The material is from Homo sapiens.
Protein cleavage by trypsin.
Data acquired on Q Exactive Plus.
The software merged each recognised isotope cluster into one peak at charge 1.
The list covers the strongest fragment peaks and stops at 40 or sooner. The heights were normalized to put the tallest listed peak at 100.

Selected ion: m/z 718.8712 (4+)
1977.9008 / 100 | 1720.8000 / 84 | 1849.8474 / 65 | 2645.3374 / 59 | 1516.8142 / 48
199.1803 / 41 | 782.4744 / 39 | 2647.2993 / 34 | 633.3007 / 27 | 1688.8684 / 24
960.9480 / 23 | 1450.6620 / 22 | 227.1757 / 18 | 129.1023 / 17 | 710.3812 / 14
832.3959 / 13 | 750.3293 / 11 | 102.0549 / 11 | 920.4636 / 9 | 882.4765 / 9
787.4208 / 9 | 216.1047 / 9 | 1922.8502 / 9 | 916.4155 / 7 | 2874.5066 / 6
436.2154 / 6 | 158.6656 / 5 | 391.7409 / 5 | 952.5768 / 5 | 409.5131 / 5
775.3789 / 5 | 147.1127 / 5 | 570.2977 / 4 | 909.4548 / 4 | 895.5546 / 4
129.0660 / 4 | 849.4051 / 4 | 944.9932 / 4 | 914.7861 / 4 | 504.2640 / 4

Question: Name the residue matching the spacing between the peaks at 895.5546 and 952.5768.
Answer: Subtraction gives 57.0222, which matches the residue mass of glycine (G) (57.0215).

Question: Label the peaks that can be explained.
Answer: 1977.90 is y18, 1720.80 is y15, 1849.85 is y16, 199.18 is a2, 782.47 is b7, 960.95 is y17²⁺, 1450.66 is y12, 227.18 is b2, 129.10 is y1-H2O, 832.40 is y14²⁺, 750.33 is y6, 102.05 is E immonium, 920.46 is y25³⁺, 916.42 is y16-H2O²⁺, 391.74 is b7²⁺, 952.58 is b9, 775.38 is y13²⁺, 147.11 is y1, 909.45 is b25³⁺, 895.55 is b8, 129.07 is int. GA, 849.41 is y7, 504.26 is y4

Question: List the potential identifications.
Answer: LLAKVEQLGAEGNVEESQKVMDEVEK - 0.99

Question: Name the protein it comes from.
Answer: Putative RNA-binding protein Luc7-like 2 (LUC7L2, Q9Y383), residues 136 to 161.